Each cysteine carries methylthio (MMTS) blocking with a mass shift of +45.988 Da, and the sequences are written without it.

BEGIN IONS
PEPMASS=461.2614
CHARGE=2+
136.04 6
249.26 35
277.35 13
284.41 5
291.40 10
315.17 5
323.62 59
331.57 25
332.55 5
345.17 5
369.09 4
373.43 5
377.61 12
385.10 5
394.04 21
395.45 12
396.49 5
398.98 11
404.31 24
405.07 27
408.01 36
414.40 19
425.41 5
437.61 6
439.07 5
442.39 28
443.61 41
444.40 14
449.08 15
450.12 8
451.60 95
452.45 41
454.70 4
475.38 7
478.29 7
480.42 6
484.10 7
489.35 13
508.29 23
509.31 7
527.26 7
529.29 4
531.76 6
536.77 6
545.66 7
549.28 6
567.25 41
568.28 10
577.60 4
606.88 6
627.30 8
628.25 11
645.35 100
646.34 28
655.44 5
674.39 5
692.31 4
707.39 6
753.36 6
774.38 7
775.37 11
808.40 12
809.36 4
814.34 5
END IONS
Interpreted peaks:
395.45: y3
508.29: y4
645.35: y5
323.62: y5++
808.40: y6
405.07: y6++
277.35: b2
414.40: b3
527.26: b4
674.39: b5
775.37: b6
249.26: a2
136.04: imm(Y)
396.49: y3 M+1
646.34: y5 M+1
809.36: y6 M+1
Matches:
- LYHLFTK, secure, 99%
Modified residues: none | Elemental formula: C46H68N10O10 | Intensity explained: 37% | Bonds covered: 6 of 6 | From protein: Proteasome subunit alpha type (BEMITA_LOCUS10551, A0A9P0AHK7) | Position in protein: 225-231 | Protein's organism: Bemisia tabaci | Measured neutral mass: 920.508 Da

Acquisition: The biological material was derived from Bemisia tabaci. Experimental condition: material: whole adult insects; medium: cotton seedlings. Protease: trypsin. The peptides were measured on LTQ Orbitrap Velos. Fragment tolerance: 0.5 m/z.